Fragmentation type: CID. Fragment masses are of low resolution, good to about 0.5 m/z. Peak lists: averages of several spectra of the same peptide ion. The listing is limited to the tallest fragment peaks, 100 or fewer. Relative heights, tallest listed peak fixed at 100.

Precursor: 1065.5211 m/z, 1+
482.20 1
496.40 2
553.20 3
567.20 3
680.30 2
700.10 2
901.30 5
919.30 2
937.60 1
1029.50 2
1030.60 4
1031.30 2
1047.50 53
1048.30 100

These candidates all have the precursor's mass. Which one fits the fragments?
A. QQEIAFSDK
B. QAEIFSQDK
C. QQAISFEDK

Selected: A, QQEIAFSDK. Series b and y, matched ions: 5 for A, 2 for B and 2 for C.

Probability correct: 99%
Peak annotations:
| m/z | ion |
|---|---|
| 567.20 | y5 |
| 901.30 | b8-H2O |
| 1047.50 | precursor-H2O |
| 1048.30 | precursor-NH3 |